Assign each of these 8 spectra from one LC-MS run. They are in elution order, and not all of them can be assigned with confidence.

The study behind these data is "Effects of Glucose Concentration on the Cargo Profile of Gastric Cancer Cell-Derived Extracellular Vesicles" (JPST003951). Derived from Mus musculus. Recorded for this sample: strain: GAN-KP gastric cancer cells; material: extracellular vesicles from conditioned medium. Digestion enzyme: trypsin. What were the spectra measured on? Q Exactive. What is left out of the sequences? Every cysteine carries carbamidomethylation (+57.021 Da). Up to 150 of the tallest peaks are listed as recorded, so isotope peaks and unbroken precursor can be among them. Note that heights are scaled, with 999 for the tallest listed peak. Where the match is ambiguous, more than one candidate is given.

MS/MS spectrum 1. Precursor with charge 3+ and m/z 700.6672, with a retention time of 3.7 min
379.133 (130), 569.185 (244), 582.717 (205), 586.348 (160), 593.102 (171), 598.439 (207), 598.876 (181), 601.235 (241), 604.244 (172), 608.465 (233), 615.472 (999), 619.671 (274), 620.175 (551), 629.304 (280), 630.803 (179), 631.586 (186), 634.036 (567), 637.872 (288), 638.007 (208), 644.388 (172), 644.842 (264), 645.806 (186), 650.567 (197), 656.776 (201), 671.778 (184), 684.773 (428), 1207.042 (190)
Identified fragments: nothing assigned
Candidate: unassigned

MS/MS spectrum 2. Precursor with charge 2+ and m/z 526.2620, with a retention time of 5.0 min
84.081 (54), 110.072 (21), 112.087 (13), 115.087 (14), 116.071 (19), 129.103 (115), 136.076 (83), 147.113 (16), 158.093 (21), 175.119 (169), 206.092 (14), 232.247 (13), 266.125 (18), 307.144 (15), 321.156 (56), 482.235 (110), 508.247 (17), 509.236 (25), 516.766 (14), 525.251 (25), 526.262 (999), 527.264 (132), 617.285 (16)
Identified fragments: nothing assigned
Candidate: no confident match

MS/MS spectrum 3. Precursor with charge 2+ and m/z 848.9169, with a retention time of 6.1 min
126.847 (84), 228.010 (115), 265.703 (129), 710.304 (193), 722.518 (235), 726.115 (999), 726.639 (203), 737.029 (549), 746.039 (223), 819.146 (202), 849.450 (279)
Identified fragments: nothing assigned
Candidate: unknown

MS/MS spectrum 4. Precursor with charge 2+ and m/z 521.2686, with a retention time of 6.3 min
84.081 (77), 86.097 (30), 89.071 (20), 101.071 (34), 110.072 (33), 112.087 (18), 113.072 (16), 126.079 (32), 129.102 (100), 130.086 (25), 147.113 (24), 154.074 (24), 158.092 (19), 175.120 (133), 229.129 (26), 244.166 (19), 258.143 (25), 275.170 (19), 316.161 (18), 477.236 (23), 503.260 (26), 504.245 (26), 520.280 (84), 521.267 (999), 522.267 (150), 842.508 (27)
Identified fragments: nothing assigned
Candidate: unassigned

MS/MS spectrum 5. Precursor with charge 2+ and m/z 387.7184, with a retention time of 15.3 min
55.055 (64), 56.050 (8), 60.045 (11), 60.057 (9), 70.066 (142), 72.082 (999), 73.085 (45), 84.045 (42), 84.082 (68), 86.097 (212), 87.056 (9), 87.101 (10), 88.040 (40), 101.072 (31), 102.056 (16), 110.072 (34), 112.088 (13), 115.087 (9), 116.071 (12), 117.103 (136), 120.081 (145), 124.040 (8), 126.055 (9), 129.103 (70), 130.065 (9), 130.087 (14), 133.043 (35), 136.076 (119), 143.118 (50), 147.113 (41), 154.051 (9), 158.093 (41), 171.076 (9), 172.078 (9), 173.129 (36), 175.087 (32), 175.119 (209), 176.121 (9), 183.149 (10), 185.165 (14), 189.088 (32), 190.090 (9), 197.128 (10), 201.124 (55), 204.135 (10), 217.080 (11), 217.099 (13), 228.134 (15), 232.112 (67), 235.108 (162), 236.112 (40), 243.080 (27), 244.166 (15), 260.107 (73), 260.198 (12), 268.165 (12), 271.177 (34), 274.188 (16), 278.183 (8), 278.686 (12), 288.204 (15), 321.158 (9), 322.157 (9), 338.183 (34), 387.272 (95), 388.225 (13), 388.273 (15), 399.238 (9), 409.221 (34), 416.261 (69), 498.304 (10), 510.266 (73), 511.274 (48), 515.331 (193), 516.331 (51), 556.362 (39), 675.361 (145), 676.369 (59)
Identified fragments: nothing assigned
Candidate: no peptide assigned

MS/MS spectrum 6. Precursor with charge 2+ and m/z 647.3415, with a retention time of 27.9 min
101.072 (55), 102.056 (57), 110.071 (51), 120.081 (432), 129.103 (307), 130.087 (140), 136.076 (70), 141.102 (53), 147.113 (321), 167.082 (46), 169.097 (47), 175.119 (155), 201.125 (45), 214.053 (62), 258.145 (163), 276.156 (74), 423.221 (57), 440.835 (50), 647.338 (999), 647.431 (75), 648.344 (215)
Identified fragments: nothing assigned
Candidate: no peptide assigned

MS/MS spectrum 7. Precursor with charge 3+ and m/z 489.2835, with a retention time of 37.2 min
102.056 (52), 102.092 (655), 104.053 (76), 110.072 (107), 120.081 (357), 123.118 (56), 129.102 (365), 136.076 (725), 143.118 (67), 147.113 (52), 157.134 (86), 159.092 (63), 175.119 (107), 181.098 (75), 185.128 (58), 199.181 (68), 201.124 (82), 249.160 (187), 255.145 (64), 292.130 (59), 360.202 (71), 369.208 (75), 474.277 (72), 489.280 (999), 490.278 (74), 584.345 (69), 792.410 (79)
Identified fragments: nothing assigned
Candidate: no peptide assigned

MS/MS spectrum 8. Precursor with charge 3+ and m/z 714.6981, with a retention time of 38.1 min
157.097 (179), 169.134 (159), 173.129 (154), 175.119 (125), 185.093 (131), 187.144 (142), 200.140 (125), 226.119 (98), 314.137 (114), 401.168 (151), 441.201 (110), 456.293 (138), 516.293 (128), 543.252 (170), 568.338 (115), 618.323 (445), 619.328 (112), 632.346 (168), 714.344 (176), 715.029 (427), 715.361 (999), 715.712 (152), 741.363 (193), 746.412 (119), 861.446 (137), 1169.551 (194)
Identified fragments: nothing assigned
Candidate: no peptide assigned